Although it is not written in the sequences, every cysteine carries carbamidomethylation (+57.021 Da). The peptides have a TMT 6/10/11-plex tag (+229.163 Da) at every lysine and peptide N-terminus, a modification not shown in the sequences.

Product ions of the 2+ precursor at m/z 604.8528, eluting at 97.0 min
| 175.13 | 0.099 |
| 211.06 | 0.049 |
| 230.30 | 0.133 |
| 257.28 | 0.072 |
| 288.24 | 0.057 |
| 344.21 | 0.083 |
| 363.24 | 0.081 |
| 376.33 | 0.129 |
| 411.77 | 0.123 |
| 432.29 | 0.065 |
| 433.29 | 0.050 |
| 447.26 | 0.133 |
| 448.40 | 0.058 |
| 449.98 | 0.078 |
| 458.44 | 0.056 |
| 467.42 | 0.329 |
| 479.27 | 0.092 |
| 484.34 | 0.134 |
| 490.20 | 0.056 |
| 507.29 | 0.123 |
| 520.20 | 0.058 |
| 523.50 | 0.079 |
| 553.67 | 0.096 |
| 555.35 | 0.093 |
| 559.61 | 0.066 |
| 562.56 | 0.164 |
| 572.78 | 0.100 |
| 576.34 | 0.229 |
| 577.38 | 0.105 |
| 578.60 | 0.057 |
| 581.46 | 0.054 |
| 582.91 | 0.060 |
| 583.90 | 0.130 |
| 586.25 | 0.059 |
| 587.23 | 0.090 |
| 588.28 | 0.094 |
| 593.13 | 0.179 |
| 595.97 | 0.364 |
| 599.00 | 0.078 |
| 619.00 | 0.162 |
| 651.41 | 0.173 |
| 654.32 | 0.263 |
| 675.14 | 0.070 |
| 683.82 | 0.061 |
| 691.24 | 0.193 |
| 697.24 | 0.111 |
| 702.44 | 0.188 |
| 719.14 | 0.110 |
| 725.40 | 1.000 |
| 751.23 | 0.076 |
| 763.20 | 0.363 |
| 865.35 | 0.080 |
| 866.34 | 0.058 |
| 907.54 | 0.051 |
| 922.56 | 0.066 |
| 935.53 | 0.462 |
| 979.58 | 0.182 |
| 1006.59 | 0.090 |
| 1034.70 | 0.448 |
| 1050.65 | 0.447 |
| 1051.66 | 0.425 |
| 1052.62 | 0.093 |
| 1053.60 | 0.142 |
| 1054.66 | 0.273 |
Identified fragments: 175.13 -> y1+ +R; 484.34 -> y4+ +PLV; 555.35 -> y5+ +A; 702.44 -> y6+ +F; 922.56 -> y8+ +GY; 344.21 -> b2+ +GG; 507.29 -> b3+ +Y; 654.32 -> b4+ +F; 725.40 -> b5+ +A; 935.53 -> b7+ +PL; 1034.70 -> b8+ +V; 257.28 -> y2-NH3+; 479.27 -> a3+; 907.54 -> a7+; 1006.59 -> a8+; 595.97 -> p-H2O++
Best hit: GGYFAPLVR
Probability correct: 99%
Other candidates: -
Error: -0.5 ppm | Explained intensity: 37% | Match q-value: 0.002 | Source protein: UNC93-like protein MFSD11 (PAPYR_659, A0ABQ8UU54) | Protein positions: 220-228 | Precursor neutral mass: 1207.691 Da | Cleavage: one end was not made by the enzyme

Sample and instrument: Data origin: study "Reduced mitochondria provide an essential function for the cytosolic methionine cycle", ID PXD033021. The material is from Paratrimastix pyriformis. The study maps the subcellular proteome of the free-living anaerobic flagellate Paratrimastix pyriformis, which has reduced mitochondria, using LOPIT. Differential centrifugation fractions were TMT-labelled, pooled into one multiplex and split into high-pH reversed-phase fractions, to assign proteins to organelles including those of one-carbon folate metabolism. Sample details: material: cells; tmt channels: differential centrifugation subcellular fractions (LOPIT). For digestion, trypsin was used. How were the spectra acquired? On Orbitrap Fusion, using CID. Fragments were measured at unit resolution, so match them within 0.5 m/z.